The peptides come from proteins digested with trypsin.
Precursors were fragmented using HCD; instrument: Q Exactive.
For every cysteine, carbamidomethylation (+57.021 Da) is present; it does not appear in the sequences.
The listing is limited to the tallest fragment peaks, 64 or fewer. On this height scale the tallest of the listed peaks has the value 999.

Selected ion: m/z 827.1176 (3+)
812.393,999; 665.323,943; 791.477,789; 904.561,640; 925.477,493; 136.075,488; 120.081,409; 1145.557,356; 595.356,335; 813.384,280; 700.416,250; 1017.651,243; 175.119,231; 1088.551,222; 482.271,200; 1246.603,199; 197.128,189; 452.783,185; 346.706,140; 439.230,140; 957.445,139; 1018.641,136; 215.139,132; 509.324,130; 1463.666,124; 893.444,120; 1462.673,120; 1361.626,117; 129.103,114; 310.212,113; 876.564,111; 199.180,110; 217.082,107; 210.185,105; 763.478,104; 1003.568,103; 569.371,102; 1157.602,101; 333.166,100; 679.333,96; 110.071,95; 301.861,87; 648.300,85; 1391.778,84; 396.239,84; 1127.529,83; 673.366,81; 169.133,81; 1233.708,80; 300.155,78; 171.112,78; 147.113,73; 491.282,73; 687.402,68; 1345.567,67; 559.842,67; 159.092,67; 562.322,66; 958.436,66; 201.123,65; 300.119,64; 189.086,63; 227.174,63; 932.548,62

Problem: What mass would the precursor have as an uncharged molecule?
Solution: That works out to 2478.331 Da: (m/z − 1.00728) × 3.

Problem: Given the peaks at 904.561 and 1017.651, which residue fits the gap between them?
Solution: The gap comes to 113.090. The residue that fits is leucine or isoleucine (L/I), residue mass 113.084.

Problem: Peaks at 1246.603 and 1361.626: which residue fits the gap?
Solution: Subtraction gives 115.023, which matches the residue mass of aspartate (D) (115.027).

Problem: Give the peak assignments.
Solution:
- y1 +R, 175.119
- y3 +TY, 439.230
- y5 +PE, 665.323
- y5++, 333.166
- y6 +F, 812.393
- y7 +L, 925.477
- y8 +Y, 1088.551
- y9 +G, 1145.557
- y10 +T, 1246.603
- y11 +D, 1361.626
- y12 +T, 1462.673
- b4, 482.271
- b5 +I, 595.356
- b6++ +P, 346.706
- b7 +V, 791.477
- b7++, 396.239
- b8 +I, 904.561
- b8++, 452.783
- b9 +L, 1017.651
- b9++, 509.324
- b10++ +T, 559.842
- b11 +D, 1233.708
- b13 +TG, 1391.778
- y5-NH3, 648.300
- b13-H2O++, 687.402
- a7, 763.478
- a8, 876.564
- int. PV-CO, 169.133
- int. TD-CO, 189.086
- int. PV, 197.128
- int. IL-CO, 199.180
- int. LT, 215.139
- int. TD, 217.082
- int. IL, 227.174
- int. IPV, 310.212
- Imm-F, 120.081
- Imm-Y, 136.075
- y12 M+1, 1463.666

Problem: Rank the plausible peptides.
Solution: IRPDIPVILTDTGYLFPETYR (prob. 99%)

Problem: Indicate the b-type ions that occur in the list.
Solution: b4, b5, b6, b7, b8, b9, b10, b11 and b13.

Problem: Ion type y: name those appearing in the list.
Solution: y1, y3, y5, y6, y7, y8, y9, y10, y11 and y12.

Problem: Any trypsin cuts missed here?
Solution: No missed sites.